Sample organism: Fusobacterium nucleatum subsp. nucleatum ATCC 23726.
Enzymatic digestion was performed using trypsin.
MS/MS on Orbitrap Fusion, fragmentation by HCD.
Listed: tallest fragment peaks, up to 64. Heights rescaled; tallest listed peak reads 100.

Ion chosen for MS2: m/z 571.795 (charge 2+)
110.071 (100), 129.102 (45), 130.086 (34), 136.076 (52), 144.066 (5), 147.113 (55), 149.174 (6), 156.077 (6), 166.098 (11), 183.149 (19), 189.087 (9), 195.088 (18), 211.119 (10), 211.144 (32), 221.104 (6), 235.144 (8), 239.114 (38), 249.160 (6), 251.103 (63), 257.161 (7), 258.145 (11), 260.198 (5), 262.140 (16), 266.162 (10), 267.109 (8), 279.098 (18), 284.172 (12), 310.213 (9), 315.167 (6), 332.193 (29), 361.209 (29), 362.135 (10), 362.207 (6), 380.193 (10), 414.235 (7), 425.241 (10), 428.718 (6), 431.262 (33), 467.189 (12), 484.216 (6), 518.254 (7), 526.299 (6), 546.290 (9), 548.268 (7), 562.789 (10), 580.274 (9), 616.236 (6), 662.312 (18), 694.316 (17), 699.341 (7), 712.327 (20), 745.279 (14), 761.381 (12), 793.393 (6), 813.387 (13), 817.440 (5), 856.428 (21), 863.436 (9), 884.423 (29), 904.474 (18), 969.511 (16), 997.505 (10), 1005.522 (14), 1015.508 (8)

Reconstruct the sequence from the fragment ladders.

The precursor ion (m/z 571.795, charge 2+) has a neutral mass of 1141.575 Da.

y series, reading in from the C-terminus, initial value water plus a proton (19.018):
y1 147.113: +128.095 = K
y3 332.193: +185.080 = a gap (could be A + N, or G + Q, in either order)
y4 431.262: +99.069 = V
y5 546.290: +115.028 = D
y? 817.440: +271.150 = an open gap
y? 904.474: +87.034 = S
y? 1005.522: +101.048 = T
Delta mass, final y ion to intact peptide (MH+): 137.06 = H

b ions, from the N-terminus, starting at a proton (1.007):
b2 239.114: +238.107 = a gap (could be H + T, in either order)
b? 484.216: +245.102 = a gap (could be M + N, in either order)
b? 712.327: +228.111 = a gap (could be D + L/I, or E + V, or M + P, in either order)

Between the cleavages of b 484.216 and y 817.440, by the precursor mass: 158.07 = a gap (could be A + S, or G + T, in either order)
Between the cleavages of b 484.216 and y 546.290, by the precursor mass: 113.08 = L/I

From these steps alone: HTS[gap 158.07]LDV[gap 185.080]K. L stands for leucine or isoleucine, which have the same mass.

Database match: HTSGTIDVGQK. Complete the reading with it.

- GT: calculated 158.069, observed 158.07
- GQ: calculated 185.080, observed 185.080
Its calculated mass is 1141.573 Da, and the precursor gives 1141.575.

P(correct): 99%
Assigned peaks:
* 147.113 = y1
* 332.193 = y3
* 431.262 = y4
* 546.290 = y5
* 817.440 = y8
* 904.474 = y9
* 1005.522 = y10
* 239.114 = b2
* 484.216 = b5
* 712.327 = b7
* 129.102 = y1-18
* 130.086 = y1-17
* 257.161 = y2-18
* 258.145 = y2-17
* 315.167 = y3-17
* 414.235 = y4-17
* 221.104 = b2-18
* 694.316 = b7-18
* 211.119 = a2
* 562.789 = p-18^2+
* 189.087 = internal-TS
* 110.071 = imm(H)
Probable second peptide in the scan: DYAEHEIHK [z=2] - b2 279.098, y2 284.172, y4 526.299, b5 616.236, b6 745.279, y7 863.436